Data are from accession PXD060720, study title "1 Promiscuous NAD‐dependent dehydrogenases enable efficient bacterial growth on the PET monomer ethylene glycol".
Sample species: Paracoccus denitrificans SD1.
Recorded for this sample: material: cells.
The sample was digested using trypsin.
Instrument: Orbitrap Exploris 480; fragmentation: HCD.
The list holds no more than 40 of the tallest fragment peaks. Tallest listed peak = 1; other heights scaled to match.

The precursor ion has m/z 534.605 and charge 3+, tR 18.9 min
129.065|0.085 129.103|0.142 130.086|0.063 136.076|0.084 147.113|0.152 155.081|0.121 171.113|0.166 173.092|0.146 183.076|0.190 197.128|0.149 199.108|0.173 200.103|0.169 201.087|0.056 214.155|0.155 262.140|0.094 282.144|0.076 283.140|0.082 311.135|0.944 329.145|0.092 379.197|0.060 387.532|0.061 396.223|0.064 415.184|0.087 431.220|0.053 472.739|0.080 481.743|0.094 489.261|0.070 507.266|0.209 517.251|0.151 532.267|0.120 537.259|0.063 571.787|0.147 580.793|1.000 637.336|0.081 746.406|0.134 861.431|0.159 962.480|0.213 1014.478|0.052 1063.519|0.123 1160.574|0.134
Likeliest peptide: EAQIPTTN(deam)KEQVDK (confidence 0.99)
Theoretical neutral mass: 1600.7944 Da
Bonds covered: 9 of 13
Protein match: Succinate dehydrogenase flavoprotein subunit (sdhA, Q59661)
Protein's organism: Paracoccus denitrificans
Precursor neutral mass: 1600.793 Da
Stretches of unproven order: E1-A2, K9-V12
Assignments: 580.79 = y(10)^2+; 311.14 = b(3)-H2O; 962.48 = y(8); 183.08 = b(2)-H2O; 199.11 = int. PT; 200.10 = int. AQ; 171.11 = int. PT-CO; 861.43 = y(7); 147.11 = y(1); 571.79 = y(10)-H2O^2+; 173.09 = a(2); 129.10 = y(1)-H2O; 1160.57 = y(10); 746.41 = y(6); 1063.52 = y(9); 532.27 = y(9)^2+; 262.14 = y(2); 481.74 = y(8)^2+; 329.15 = b(3); 415.18 = int. PTTN(deam); 637.34 = y(11)^2+; 472.74 = y(8)-H2O^2+; 130.09 = y(1)-NH3; 201.09 = b(2); 431.22 = y(7)^2+